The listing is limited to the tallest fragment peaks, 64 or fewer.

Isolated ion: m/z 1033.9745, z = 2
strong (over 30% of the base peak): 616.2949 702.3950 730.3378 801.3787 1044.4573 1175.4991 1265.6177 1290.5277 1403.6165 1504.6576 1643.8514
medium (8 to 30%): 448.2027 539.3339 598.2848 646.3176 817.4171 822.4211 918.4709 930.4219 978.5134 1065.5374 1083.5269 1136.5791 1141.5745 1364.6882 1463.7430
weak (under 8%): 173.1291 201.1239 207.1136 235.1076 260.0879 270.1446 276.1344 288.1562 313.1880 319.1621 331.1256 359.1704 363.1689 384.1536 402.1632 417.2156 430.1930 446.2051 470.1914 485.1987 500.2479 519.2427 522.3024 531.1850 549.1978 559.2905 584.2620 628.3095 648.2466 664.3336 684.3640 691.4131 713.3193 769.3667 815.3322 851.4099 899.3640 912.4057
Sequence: SLSFQTIDMNEANPAEGDK, very high, 99%
Formula: C86H135N23O34S
Calculated monoisotopic mass: 2065.9262 Da
Share of listed intensity explained: 53%
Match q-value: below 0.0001
From protein: Pre-mRNA-processing factor 19 (BN1205_011390, B9PV36)
Protein positions: 415-433
Taxon: Toxoplasma gondii
Order not shown by the fragments: S1-L2, F4-Q5, G17-K19
Explained peaks:
m/z 173.1291: a2
m/z 201.1239: b2
m/z 207.1136: internal SF-CO
m/z 235.1076: internal SF
m/z 270.1446: b3-H2O
m/z 276.1344: internal FQ
m/z 288.1562: b3
m/z 319.1621: y3
m/z 363.1689: internal SFQ
m/z 417.2156: b4-H2O
m/z 430.1930: y4-H2O
m/z 448.2027: y4
m/z 470.1914: internal PAEGD
m/z 519.2427: y5
m/z 598.2848: y6-H2O
m/z 616.2949: y6
m/z 646.3176: b6-H2O
m/z 664.3336: b6
m/z 713.3193: y7-NH3
m/z 730.3378: y7
m/z 801.3787: y8
m/z 912.4057: y9-H2O
m/z 930.4219: y9
m/z 1044.4573: y10
m/z 1175.4991: y11
m/z 1290.5277: y12
m/z 1403.6165: y13
m/z 1504.6576: y14

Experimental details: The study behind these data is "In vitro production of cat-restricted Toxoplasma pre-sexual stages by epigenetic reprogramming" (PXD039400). Species in the dataset: Homo sapiens and Toxoplasma gondii RH. The sample: strain: RH AP2XII-1 mAID / AP2XI-2 mAID; material: infected human foreskin fibroblast cells; genotype: AP2XII-1 and AP2XI-2 conditional double knockdown (auxin-inducible degron); treatment: indole-3-acetic acid (AP2 depletion); time: 48 h; medium: DMEM with 10% fetal bovine serum. The digestion used trypsin. Measured on Q Exactive HF.